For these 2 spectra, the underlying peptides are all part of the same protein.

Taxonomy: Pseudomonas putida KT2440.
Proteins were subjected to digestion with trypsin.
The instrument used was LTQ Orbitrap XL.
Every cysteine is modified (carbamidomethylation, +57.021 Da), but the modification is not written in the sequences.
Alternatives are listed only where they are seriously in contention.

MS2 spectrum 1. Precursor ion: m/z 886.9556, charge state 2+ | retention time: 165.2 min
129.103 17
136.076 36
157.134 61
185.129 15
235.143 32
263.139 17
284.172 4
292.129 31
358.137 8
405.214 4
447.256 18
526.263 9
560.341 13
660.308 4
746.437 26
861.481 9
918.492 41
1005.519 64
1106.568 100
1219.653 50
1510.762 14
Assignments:
- 447.26: y4
- 560.34: y5 +I
- 746.44: y7 +SV
- 918.49: y9 +GD
- 1005.52: y10 +S
- 1106.57: y11 +T
- 1219.65: y12 +L
- 1510.76: y15 +SGF
- 263.14: b2 +VY
- 129.10: y1-H2O
- 235.14: a2
- 292.13: internal-SGF
- 405.21: internal-SGFL
- 136.08: imm(Y)
Match: VYSGFLTSGDSVINSVK - 0.99

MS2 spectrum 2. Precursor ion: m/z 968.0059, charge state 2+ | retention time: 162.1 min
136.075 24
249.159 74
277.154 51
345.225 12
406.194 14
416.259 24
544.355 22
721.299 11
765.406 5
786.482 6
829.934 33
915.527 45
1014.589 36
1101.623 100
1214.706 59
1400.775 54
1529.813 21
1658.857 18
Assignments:
- 345.23: y3 +GLR
- 416.26: y4 +A
- 544.36: y5 +K
- 786.48: y7 +EI
- 915.53: y8 +E
- 1014.59: y9 +V
- 1101.62: y10 +S
- 1214.71: y11 +L
- 1400.78: y13 +GE
- 1529.81: y14 +E
- 765.41: y14²⁺
- 1658.86: y15 +E
- 829.93: y15²⁺
- 277.15: b2 +YL
- 406.19: b3 +E
- 721.30: b6 +EGE
- 249.16: a2
- 136.08: imm(Y)
Match: YLEEGELSVEEIKAGLR - 0.99

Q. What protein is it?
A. Elongation factor G 1 (fusA, Q88QN8).

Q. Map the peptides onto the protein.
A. YLEEGELSVEEIKAGLR (237-253), VYSGFLTSGDSVINSVK (347-363).

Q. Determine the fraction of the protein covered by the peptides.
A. The sequence coverage is 34 of 715 residues, equal to 5%.